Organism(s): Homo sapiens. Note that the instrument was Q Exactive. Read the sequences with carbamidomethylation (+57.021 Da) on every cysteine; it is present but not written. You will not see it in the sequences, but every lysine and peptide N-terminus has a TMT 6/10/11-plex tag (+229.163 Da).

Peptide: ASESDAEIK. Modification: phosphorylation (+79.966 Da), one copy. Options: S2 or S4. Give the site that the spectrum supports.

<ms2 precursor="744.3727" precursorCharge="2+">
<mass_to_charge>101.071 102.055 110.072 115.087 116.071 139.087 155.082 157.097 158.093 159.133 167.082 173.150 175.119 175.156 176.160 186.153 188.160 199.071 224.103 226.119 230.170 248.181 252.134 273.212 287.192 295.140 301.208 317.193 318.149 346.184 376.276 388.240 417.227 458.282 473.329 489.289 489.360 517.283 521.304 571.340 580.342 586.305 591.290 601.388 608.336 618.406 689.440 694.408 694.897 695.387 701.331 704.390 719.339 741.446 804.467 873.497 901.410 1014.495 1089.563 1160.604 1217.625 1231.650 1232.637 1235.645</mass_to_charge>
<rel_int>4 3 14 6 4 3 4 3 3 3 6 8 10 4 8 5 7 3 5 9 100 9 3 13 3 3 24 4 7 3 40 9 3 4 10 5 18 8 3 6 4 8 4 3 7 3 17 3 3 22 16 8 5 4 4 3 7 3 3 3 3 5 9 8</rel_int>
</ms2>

Assigned site S4: ASES[Phospho]DAEIK. Judged by b2 at 388.240 and b3 at 517.283, the fit is to S4 and not to S2.

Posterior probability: 99%
Explained peaks: [(376.276, "y1"), (489.360, "y2"), (618.406, "y3"), (689.440, "y4"), (804.467, "y5"), (301.208, "b1"), (388.240, "b2"), (517.283, "b3"), (873.497, "y6-H3PO4"), (1089.563, "y8-H3PO4"), (586.305, "b4-H3PO4"), (701.331, "b5-H3PO4"), (901.410, "b7-H3PO4"), (1014.495, "b8-H3PO4"), (273.212, "a1"), (489.289, "a3"), (695.387, "prec-H3PO4++"), (102.055, "immonium E"), (230.170, "whole tag")]